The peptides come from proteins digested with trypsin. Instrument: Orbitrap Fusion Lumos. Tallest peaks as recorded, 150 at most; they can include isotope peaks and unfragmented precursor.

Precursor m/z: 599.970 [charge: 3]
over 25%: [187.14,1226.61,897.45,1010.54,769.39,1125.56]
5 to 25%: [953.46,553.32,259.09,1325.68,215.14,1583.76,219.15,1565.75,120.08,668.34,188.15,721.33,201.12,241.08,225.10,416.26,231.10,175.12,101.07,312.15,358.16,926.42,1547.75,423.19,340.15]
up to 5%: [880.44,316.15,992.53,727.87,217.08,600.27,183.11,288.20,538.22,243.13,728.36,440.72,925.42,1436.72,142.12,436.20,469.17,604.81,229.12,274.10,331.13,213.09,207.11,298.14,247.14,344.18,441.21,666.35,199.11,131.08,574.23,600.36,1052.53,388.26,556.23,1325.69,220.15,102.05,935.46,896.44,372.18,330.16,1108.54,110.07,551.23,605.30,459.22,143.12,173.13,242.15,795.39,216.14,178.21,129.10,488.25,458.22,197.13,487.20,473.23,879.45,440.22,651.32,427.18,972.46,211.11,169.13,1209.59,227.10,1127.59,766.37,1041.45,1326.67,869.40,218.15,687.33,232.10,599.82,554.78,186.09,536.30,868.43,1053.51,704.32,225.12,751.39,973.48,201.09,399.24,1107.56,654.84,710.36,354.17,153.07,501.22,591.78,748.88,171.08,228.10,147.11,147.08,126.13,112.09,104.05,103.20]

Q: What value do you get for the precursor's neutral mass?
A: 1796.888 Da, which is the difference m/z − 1.00728 multiplied by 3.

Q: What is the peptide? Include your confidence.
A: TIEEVTDLQTDHQLR
Probability: 0.99
Other candidates: -

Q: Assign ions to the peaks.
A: 175.12 is y1; 288.20 is y2; 416.26 is y3; 553.32 is y4; 668.34 is y5; 769.39 is y6; 897.45 is y7; 1010.54 is y8; 1125.56 is y9; 1226.61 is y10; 1325.68 is y11; 727.87 is y12++; 1583.76 is y13; 215.14 is b2; 344.18 is b3; 473.23 is b4; 399.24 is y3-NH3; 536.30 is y4-NH3; 651.32 is y5-NH3; 879.45 is y7-H2O; 440.22 is y7-H2O++; 440.72 is y7-NH3++; 992.53 is y8-H2O; 1107.56 is y9-H2O; 1108.54 is y9-NH3; 554.78 is y9-NH3++; 1209.59 is y10-NH3; 604.81 is y10-H2O++; 605.30 is y10-NH3++; 1436.72 is y12-H2O; 1565.75 is y13-H2O; 197.13 is b2-H2O; 187.14 is a2; 173.13 is int. VT-CO; 183.11 is int. VT-H2O; 201.12 is int. VT; 211.11 is int. EV-H2O; 217.08 is int. TD; 225.12 is int. IE-H2O; 229.12 is int. EV; 231.10 is int. EE-CO; 241.08 is int. EE-H2O; 242.15 is int. LQ; 243.13 is int. IE; 259.09 is int. EE; 298.14 is int. VTD-H2O; 312.15 is int. EVT-H2O; 316.15 is int. VTD; 330.16 is int. EVT; 340.15 is int. EEV-H2O; 354.17 is int. IEE-H2O; 358.16 is int. EEV; 372.18 is int. IEE; 458.22 is int. TDLQ; 101.07 is imm(Q); 102.05 is imm(E); 110.07 is imm(H); 112.09 is imm(R-NH3); 188.15 is a2 isotope; 216.14 is b2 isotope; 232.10 is int. EE-CO isotope; 1326.67 is y11 isotope